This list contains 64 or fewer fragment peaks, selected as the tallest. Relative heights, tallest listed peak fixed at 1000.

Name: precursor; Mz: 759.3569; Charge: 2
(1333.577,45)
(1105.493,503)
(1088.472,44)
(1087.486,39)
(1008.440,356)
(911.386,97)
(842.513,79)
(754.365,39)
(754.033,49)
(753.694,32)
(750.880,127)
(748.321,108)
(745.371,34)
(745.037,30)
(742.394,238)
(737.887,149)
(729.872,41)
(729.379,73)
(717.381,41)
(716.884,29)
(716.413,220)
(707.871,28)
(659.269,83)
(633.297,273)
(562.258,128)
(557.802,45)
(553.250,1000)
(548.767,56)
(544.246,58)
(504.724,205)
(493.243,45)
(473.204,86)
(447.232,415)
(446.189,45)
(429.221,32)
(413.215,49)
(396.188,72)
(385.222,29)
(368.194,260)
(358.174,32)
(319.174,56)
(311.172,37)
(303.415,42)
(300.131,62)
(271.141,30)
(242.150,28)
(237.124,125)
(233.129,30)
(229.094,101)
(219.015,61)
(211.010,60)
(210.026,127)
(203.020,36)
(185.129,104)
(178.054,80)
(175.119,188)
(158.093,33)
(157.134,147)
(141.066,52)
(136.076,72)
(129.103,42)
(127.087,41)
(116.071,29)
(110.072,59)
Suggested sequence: ALGGNPPYDADQSGR (confidence 0.99)
Mods: none; Elemental formula: C63H96N20O24; Monoisotopic mass: 1516.6906 Da; Mass error: +5.7 ppm; Matched intensity: 64%; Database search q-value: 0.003; Source protein: VPLPA-CTERM sorting domain-containing protein (NITINOP_0444, A0A0S4KLV6); Residues: 187-201; Organism: Candidatus Nitrospira; Precursor neutral mass: 1516.699 Da; Termini: one end was not made by the enzyme
Fragment matches:
y10(2+): 553.25
y10: 1105.49
y4: 447.23
y9: 1008.44
y6: 633.30
y9(2+): 504.72
y1: 175.12
a2: 157.13
y5: 562.26
y7: 748.32
b2: 185.13
internal-GGN: 229.09
y8: 911.39
internal-PPYD: 473.20
internal-PPYDAD: 659.27
b5-NH3: 396.19
imm. Y: 136.08
y5-H2O: 544.25
y3: 319.17
b5: 413.22
b6-NH3: 493.24
y13: 1333.58
y10-NH3: 1088.47
y10-H2O: 1087.49
y1-NH3: 158.09
y4-H2O: 429.22
internal-PPY: 358.17
a5: 385.22
b3: 242.15

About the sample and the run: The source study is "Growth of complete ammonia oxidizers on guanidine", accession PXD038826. In terms of species, the sample is from Candidatus Nitrospira inopinata. Digest: trypsin. Mass spectrometer Q Exactive HF, fragmentation HCD.